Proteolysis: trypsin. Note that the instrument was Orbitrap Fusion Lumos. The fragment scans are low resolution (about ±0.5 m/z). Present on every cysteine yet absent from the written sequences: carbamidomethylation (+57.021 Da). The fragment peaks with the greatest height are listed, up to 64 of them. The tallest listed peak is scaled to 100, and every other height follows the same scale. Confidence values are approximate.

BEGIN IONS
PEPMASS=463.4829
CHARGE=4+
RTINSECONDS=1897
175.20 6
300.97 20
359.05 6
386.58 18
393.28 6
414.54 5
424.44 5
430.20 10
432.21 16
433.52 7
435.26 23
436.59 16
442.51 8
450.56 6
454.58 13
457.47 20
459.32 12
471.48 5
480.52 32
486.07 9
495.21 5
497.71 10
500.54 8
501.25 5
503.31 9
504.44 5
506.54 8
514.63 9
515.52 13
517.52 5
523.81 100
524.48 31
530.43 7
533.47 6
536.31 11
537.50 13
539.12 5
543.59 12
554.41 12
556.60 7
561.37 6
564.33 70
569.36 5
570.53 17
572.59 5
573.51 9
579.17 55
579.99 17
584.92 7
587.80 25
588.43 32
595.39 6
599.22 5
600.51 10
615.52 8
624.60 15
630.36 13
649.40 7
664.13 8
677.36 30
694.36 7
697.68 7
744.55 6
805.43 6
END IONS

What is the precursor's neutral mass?
The value is 1849.902 Da, the product of (m/z − 1.00728) and 4.

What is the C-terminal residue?
The residue is arginine (R).

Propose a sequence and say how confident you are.
RYDELQSSSGRDGKPR - high, 99%

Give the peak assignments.
| m/z | ion |
|---|---|
| 175.20 | y1 |
| 430.20 | y12³⁺ |
| 435.26 | b3 |
| 457.47 | y4 |
| 459.32 | precursor-H2O⁴⁺ |
| 480.52 | y9²⁺ |
| 523.81 | y10²⁺ |
| 536.31 | a4 |
| 564.33 | b4 |
| 587.80 | y11²⁺ |
| 677.36 | b5 |
| 805.43 | b6 |